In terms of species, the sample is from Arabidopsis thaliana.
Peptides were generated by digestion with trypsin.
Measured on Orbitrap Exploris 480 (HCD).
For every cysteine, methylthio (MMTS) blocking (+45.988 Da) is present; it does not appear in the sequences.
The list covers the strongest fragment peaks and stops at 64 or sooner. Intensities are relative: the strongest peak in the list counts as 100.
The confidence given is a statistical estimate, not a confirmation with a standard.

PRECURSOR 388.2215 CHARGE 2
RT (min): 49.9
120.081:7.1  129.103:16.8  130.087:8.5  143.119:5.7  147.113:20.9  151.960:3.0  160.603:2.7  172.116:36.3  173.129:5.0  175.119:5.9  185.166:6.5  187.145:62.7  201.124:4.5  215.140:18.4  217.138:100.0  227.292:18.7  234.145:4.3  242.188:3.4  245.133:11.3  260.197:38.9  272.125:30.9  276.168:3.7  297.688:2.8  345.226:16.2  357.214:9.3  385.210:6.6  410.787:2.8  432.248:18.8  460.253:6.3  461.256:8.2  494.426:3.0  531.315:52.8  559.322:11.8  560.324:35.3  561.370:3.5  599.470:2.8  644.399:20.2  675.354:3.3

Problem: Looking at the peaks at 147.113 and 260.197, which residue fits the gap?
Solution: The residue matching the gap of 113.084 is leucine or isoleucine (L/I), residue mass 113.084.

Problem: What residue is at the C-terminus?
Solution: K, that is, lysine.

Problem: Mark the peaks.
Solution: 147.113 = y1 +K; 260.197 = y2 +I; 432.248 = y4 +GD; 531.315 = y5 +V; 644.399 = y6 +I; 245.133 = b2 +MI; 129.103 = y1-H2O; 130.087 = y1-NH3; 242.188 = y2-H2O; 357.214 = y3-H2O; 217.138 = a2; 272.125 = int VGD; 385.210 = int IVGD

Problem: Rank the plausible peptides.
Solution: MIVGDIK (confidence 99%)

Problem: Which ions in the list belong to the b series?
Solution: b2.